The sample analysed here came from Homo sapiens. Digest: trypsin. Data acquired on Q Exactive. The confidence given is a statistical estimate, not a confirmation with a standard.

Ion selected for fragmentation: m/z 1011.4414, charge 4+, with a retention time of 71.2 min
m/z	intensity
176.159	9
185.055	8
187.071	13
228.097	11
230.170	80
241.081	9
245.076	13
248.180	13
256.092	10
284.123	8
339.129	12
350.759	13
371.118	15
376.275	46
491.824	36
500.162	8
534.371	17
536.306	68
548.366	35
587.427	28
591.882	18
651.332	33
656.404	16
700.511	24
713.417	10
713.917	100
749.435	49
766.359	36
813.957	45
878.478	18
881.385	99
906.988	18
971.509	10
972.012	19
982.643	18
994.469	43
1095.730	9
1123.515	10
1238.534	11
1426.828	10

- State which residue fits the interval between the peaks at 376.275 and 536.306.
  Observed 160.031, residue mass 160.031, matched to cysteine (C) with carbamidomethylation.

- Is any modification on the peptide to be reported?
  Yes, it is modified: a TMT 6/10/11-plex tag on the N-terminus, a TMT 6/10/11-plex tag on K1, phosphorylation on S16, phosphorylation on S20, carbamidomethylation on C28 and a TMT 6/10/11-plex tag on K29.

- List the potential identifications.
  (tmt)-K(tmt)LPANISEDAEEGEVS(ph)DEDS(ph)ADEIDDDC(cam)K(tmt) - 99%

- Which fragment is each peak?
  m/z 376.275: y1
m/z 536.306: y2
m/z 651.332: y3
m/z 766.359: y4
m/z 881.385: y5
m/z 994.469: y6
m/z 1123.515: y7
m/z 1238.534: y8
m/z 587.427: b1
m/z 700.511: b2
m/z 350.759: b2++
m/z 982.643: b5
m/z 491.824: b5++
m/z 1095.730: b6
m/z 548.366: b6++
m/z 591.882: b7++
m/z 656.404: b8++
m/z 1426.828: b9
m/z 713.917: b9++
m/z 749.435: b10++
m/z 813.957: b11++
m/z 878.478: b12++
m/z 906.988: b13++
m/z 971.509: b14++
m/z 187.071: internal DA
m/z 245.076: internal ED
m/z 230.170: tag ion
m/z 972.012: b14++ isotope

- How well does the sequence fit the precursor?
  The theoretical m/z is 1011.4428, which gives an error of -1.3 ppm.

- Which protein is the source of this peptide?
  1-phosphatidylinositol 4,5-bisphosphate phosphodiesterase eta-2 (PLCH2, O75038), residues 472 to 500.

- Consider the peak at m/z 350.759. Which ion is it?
  m/z 350.759: b2++, the first 2 residues (KL), charge 2+.